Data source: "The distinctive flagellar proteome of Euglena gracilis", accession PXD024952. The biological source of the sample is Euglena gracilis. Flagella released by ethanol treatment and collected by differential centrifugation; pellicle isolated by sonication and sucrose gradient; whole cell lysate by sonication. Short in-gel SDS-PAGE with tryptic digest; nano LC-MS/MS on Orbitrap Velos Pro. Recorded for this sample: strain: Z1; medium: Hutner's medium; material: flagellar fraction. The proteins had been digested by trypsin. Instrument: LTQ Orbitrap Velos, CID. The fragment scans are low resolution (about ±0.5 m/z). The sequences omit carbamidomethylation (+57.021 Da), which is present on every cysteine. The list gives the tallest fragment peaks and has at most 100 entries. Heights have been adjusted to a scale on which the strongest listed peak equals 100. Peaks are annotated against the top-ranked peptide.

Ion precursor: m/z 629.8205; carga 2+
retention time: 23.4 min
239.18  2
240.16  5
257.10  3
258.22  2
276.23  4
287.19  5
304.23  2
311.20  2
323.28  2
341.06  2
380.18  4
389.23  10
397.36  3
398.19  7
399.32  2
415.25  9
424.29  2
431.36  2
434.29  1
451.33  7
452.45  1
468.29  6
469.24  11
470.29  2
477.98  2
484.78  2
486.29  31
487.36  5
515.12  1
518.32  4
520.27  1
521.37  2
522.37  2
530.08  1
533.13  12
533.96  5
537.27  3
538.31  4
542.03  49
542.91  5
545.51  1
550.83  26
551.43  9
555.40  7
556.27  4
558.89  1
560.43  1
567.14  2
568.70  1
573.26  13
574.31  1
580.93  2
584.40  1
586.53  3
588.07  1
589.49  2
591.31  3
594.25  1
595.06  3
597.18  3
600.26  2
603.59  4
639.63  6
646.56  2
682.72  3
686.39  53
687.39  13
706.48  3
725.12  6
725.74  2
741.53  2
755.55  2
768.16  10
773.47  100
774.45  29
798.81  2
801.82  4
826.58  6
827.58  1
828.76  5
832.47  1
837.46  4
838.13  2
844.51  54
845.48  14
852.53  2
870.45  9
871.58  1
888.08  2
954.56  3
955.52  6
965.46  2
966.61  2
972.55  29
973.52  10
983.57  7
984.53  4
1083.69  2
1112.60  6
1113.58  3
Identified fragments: 276.23 (y2) | 287.19 (b3) | 389.23 (y3) | 397.36 (b4-18) | 398.19 (b4-17) | 399.32 (b4-17 isotope) | 415.25 (b4) | 468.29 (b5-18) | 469.24 (b5-17) | 470.29 (b5-17 isotope) | 486.29 (b5) | 487.36 (b5 isotope) | 518.32 (y4) | 542.03 (y10-18(2+)) | 550.83 (y10(2+)) | 555.40 (b6-18) | 573.26 (b6) | 574.31 (b6 isotope) | 589.49 (y5) | 686.39 (y6) | 687.39 (y6 isotope) | 773.47 (y7) | 774.45 (y7 isotope) | 826.58 (y8-18) | 827.58 (y8-18 isotope) | 844.51 (y8) | 845.48 (y8 isotope) | 870.45 (b9) | 871.58 (b9 isotope) | 954.56 (y9-18) | 972.55 (y9) | 973.52 (y9 isotope) | 983.57 (b10) | 984.53 (b10 isotope) | 1112.60 (b11) | 1113.58 (b11 isotope)
Candidate: SAQQASPAEIEK
Confidence: 99%
Elemental formula: C52H87N15O21
Monoisotopic mass: 1257.6201 Da
Share of listed intensity explained: 74%
Backbone bonds with an ion: 10 of 11
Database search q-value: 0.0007
Measured neutral mass: 1257.626 Da